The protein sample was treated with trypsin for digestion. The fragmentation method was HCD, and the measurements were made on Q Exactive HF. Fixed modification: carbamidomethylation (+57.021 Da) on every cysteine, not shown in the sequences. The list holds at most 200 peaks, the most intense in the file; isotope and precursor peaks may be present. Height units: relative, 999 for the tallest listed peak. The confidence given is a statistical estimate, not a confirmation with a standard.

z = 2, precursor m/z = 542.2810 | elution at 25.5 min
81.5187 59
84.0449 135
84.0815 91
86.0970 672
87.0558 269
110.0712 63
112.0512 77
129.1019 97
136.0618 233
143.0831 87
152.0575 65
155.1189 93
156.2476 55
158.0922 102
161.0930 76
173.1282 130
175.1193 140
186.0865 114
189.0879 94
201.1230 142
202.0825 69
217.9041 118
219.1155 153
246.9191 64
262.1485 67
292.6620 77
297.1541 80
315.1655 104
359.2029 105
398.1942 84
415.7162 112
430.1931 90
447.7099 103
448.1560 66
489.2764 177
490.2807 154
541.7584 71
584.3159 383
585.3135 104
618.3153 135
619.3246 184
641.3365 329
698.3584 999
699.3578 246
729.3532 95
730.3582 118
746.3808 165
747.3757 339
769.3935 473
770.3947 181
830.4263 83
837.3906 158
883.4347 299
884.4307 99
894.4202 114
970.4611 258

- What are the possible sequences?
  ISNAGGPGASPR (confidence 99%)

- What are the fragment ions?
  175.1193: y1
359.2029: y3
584.3159: y6
292.6620: y6^2+
641.3365: y7
698.3584: y8
769.3935: y9
883.4347: y10
970.4611: y11
201.1230: b2
315.1655: b3
158.0922: y1-NH3
297.1541: b3-H2O
173.1282: a2
186.0865: internal NA
202.0825: internal SN
86.0970: imm. L/I
87.0558: imm. N
699.3578: y8 13C
770.3947: y9 13C
884.4307: y10 13C